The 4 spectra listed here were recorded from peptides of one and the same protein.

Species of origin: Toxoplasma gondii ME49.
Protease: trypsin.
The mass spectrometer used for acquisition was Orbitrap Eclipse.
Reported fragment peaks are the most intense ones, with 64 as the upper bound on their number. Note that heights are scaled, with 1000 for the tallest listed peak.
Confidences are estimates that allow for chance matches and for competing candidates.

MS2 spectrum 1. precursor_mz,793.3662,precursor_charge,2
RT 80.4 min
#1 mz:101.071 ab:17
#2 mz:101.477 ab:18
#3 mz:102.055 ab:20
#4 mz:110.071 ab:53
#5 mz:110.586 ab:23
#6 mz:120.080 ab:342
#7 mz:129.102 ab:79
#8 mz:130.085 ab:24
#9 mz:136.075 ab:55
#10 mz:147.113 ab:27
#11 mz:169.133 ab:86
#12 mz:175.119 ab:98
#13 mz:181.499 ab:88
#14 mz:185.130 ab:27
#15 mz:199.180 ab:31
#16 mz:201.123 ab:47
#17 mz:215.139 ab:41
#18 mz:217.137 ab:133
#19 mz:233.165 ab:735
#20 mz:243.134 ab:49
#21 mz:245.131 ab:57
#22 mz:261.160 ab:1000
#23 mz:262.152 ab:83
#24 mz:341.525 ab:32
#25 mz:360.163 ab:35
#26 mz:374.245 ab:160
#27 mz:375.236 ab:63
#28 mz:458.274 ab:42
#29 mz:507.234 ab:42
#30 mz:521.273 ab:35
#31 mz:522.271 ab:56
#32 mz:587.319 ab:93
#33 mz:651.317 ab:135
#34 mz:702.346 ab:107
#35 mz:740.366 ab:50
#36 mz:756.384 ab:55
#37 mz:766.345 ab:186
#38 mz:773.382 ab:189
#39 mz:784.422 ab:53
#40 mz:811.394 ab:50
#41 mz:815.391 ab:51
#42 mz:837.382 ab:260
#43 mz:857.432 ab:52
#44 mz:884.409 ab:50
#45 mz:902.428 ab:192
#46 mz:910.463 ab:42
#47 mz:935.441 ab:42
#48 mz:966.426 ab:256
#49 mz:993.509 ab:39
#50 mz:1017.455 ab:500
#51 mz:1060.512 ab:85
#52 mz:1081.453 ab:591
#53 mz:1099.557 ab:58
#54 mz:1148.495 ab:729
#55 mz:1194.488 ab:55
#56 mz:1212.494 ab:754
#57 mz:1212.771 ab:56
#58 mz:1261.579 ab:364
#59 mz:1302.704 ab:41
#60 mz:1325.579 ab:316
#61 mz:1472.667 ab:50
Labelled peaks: y1 (175.119); y2 (262.152); y3 (375.236); y4 (522.271); y5 (651.317); y6 (766.345); y7 (837.382); y8 (966.426); y9 (1081.453); y10 (1212.494); y11 (1325.579); b2 (261.160); b3 (374.245); y4-CH4SO (458.274); y5-CH4SO (587.319); y6-CH4SO (702.346); y7-CH4SO (773.382); y8-CH4SO (902.428); y9-CH4SO (1017.455); y10-CH4SO (1148.495); y10-H2O (1194.488); y11-CH4SO (1261.579); a2 (233.165); int(LS) (201.123); int(IM-CO) (217.137); int(IM) (245.131); int(IMD) (360.163); imm E (102.055); imm F (120.080)
Ranking:
* LFIMDEADEM(ox)LSR (prob. 99%)

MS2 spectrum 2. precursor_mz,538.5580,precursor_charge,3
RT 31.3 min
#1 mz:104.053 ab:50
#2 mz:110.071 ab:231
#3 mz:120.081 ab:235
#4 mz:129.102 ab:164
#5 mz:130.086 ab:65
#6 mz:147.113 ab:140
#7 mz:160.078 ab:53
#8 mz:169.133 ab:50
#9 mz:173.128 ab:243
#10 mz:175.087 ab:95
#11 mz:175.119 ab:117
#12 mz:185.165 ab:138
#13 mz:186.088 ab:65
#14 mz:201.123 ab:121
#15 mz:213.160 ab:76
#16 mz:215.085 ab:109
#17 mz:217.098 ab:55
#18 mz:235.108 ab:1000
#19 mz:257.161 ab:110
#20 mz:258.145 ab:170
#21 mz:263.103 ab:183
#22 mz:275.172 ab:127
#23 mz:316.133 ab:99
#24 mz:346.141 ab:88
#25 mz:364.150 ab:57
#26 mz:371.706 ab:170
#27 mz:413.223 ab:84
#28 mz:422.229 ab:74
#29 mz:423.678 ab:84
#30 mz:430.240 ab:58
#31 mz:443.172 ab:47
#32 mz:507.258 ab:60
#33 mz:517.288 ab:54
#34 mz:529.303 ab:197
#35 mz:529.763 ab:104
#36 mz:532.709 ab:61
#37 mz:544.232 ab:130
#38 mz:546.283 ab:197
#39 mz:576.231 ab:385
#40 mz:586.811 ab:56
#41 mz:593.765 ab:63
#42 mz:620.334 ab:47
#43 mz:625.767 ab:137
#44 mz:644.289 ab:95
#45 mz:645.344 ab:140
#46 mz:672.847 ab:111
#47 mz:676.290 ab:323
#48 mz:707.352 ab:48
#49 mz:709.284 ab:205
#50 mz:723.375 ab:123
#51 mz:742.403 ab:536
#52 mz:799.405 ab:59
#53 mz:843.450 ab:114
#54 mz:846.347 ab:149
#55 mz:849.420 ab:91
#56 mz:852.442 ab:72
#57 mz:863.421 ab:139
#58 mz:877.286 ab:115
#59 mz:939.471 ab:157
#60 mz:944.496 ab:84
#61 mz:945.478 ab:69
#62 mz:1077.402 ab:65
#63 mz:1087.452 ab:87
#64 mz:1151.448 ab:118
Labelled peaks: y1 (147.113); y2 (275.172); y6 (709.284); y7 (846.347); y7²⁺ (423.678); y9²⁺ (532.709); y10 (1151.448); y10²⁺ (576.231); y11²⁺ (625.767); y12²⁺ (676.290); b2 (263.103); b3 (364.150); y1-H2O (129.102); y1-NH3 (130.086); y2-H2O (257.161); y2-NH3 (258.145); y10-CH4SO (1087.452); y10-CH4SO²⁺ (544.232); y11-CH4SO²⁺ (593.765); y12-CH4SO²⁺ (644.289); b3-H2O (346.141); a2 (235.108); int(TV-CO) (173.128); int(TV) (201.123); int(SSMH) (443.172); imm M (104.053); imm H (110.071); imm F (120.081)
Ranking:
* DFTVSSMHGDM(ox)DQK (prob. 99%)

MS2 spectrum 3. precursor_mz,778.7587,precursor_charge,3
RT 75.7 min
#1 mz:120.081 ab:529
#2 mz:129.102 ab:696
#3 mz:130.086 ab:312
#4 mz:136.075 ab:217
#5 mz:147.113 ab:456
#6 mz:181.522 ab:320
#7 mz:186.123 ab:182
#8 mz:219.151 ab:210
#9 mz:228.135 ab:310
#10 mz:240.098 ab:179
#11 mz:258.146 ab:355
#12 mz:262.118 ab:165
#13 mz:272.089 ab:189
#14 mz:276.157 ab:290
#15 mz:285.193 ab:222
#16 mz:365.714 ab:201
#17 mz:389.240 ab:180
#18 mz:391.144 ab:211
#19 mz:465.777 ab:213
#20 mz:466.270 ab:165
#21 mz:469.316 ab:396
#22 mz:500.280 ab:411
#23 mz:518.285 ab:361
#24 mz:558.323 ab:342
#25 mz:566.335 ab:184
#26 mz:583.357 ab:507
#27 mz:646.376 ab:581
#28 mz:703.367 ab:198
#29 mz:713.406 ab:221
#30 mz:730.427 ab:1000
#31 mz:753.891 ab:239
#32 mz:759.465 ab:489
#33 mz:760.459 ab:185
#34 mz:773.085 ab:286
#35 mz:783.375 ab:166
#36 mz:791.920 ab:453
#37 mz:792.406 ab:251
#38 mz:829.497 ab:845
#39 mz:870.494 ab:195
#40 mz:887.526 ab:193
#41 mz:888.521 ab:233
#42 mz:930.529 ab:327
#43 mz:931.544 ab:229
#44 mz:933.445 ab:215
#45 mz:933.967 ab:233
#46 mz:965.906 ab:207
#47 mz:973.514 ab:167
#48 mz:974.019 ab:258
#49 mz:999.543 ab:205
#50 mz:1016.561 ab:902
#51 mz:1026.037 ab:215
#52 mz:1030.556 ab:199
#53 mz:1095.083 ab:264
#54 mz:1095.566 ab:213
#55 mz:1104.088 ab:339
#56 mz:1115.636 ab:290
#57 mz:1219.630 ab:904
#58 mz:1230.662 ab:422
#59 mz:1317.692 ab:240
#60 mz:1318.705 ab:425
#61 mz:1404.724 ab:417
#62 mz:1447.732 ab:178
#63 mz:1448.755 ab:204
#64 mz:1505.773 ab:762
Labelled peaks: y1 (147.113); y2 (276.157); y3 (389.240); y4 (518.285); y5 (646.376); y6 (759.465); y7 (887.526); y8 (1016.561); y9 (1115.636); y9²⁺ (558.323); y10 (1230.662); y11 (1317.692); y12 (1404.724); y13 (1505.773); b2 (186.123); b3 (285.193); b5 (469.316); b6 (583.357); b7 (730.427); b7²⁺ (365.714); b8 (829.497); b9 (930.529); b9²⁺ (465.777); b12 (1219.630); b13 (1318.705); b14 (1447.732); b18²⁺ (973.514); y1-H2O (129.102); y1-NH3 (130.086); y2-H2O (258.146); y4-H2O (500.280); y7-NH3 (870.494); y20-NH3²⁺ (1095.083); b6-NH3 (566.335); b7-NH3 (713.406); parent-NH3³⁺ (773.085); int(IN) (228.135); int(NF) (262.118); int(TSSD) (391.144); imm F (120.081); b18²⁺ M+1 (974.019)
Ranking:
* KGVAINFVTSSDVEQLKEIEK (prob. 99%)

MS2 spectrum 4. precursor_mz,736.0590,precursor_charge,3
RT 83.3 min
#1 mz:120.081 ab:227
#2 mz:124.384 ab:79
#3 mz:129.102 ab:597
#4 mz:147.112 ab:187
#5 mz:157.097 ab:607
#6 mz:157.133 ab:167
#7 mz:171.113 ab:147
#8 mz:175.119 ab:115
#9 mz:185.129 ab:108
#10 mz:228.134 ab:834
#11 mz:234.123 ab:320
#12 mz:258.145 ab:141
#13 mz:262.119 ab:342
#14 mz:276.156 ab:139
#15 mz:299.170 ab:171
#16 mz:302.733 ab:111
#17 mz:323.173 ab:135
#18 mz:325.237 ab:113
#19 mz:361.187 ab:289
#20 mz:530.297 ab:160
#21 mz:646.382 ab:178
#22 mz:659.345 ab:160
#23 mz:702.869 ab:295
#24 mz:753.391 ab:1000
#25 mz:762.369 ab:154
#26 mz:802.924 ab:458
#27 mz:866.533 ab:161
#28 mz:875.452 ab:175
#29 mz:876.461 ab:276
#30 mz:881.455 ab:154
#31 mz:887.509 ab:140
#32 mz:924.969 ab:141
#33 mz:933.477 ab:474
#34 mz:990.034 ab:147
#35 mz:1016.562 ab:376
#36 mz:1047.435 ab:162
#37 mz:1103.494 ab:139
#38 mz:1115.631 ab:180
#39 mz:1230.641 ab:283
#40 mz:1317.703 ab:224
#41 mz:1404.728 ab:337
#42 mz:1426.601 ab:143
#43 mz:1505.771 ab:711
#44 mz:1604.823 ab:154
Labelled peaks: y1 (147.112); y2 (276.156); y5 (646.382); y7 (887.509); y8 (1016.562); y9 (1115.631); y10 (1230.641); y11 (1317.703); y11²⁺ (659.345); y12 (1404.728); y12²⁺ (702.869); y13 (1505.771); y13²⁺ (753.391); y14 (1604.823); y14²⁺ (802.924); y15²⁺ (876.461); y16²⁺ (933.477); y17²⁺ (990.034); b2 (157.097); b3 (228.134); y2-H2O (258.145); y16-NH3²⁺ (924.969); a2 (129.102); int(AI-CO) (157.133); int(VA) (171.113); int(AI) (185.129); int(NF-CO) (234.123); int(NF) (262.119); int(AIN) (299.170); int(NFV) (361.187); imm F (120.081)
Ranking:
* GVAINFVTSSDVEQLKEIEK (prob. 99%)

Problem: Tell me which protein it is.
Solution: RNA helicase (TGME49_250770, A0A125YLG2).

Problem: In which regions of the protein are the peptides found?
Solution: LFIMDEADEMLSR (184-196), DFTVSSMHGDMDQK (302-315), KGVAINFVTSSDVEQLKEIEK (375-395), GVAINFVTSSDVEQLKEIEK (376-395).

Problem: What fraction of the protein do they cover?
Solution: Coverage: 48 of 412 residues, 12%.